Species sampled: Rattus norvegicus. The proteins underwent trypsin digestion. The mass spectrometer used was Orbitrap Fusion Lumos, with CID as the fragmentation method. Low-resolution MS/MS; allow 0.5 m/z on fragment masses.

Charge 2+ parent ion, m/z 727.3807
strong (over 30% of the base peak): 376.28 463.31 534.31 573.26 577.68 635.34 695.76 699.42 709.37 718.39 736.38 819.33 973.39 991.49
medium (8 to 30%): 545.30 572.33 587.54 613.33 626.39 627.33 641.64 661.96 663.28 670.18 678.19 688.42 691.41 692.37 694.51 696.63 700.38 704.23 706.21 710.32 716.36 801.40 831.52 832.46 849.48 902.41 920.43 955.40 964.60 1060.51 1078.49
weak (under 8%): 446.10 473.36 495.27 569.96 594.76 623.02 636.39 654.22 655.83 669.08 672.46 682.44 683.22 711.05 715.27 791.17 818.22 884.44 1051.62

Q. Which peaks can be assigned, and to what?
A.
376.28	y1 +K(tmt)
463.31	y2 +S
534.31	y3 +A
635.34	y4 +T
736.38	y5 +T
849.48	y6 +L
964.60	y7 +D
1051.62	y8 +S
569.96	y9++ +S
613.33	y10++ +S
819.33	b8
920.43	b9 +T
991.49	b10 +A
1078.49	b11 +S
831.52	y6-H2O
832.46	y6-NH3
801.40	b8-H2O
902.41	b9-H2O
1060.51	b11-H2O
636.39	y4 isotope

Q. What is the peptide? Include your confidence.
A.
#1 DLSSSDLTTASK(tmt) (confidence 0.99)

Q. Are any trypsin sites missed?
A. Zero.

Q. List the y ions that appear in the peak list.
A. y1, y2, y3, y4, y5, y6, y7, y8, y9 and y10.

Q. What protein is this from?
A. Alpha-1-macroglobulin (A1m, Q63041), residues 1245 to 1256 (shared; other genes: 1).

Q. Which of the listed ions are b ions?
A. b8, b9, b10 and b11.